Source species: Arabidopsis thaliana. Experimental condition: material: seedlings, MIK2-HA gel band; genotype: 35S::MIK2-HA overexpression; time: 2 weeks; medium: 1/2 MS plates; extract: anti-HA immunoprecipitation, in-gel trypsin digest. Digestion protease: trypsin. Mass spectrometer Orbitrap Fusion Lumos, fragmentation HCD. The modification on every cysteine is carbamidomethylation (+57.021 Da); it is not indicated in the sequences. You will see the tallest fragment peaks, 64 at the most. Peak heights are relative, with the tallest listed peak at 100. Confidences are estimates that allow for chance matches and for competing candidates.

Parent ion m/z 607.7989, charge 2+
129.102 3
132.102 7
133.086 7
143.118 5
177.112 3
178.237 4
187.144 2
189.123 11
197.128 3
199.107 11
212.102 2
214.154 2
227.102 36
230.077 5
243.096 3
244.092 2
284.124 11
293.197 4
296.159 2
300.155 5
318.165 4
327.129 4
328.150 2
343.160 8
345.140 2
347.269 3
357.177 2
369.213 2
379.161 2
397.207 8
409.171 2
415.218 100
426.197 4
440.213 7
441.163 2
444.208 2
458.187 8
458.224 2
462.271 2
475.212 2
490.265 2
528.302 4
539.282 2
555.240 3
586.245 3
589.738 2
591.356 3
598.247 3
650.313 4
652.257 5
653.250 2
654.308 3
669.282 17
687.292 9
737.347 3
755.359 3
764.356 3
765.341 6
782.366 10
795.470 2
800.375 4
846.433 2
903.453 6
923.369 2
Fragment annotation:
| m/z | ion |
|---|---|
| 132.102 | y1 +L |
| 189.123 | y2 +G |
| 318.165 | y3 +E |
| 415.218 | y4 +P |
| 528.302 | y5 +I |
| 230.077 | b2 +ND |
| 343.160 | b3 +L |
| 458.187 | b4 +D |
| 586.245 | b5 +Q |
| 687.292 | b6 +T |
| 800.375 | b7 +I |
| 300.155 | y3-H2O |
| 397.207 | y4-H2O |
| 441.163 | b4-NH3 |
| 669.282 | b6-H2O |
| 782.366 | b7-H2O |
| 199.107 | internal PE-CO |
| 227.102 | internal PE |
| 244.092 | internal DQ |
| 284.124 | internal PEG |
| 327.129 | internal DQT-H2O |
| 345.140 | internal DQT |
| 357.177 | internal LDQ |
| 458.224 | internal LDQT |
Candidate: NDLDQTIPEGL
P(correct): 99%
Modifications: none | Theoretical neutral mass: 1213.5826 Da | Mass error: +0.5 ppm | Cleavages seen: 9 of 10 | Precursor neutral mass: 1213.583 Da | Peptide ends: one end was not made by the enzyme | Residues whose order the peaks leave open: N1-D2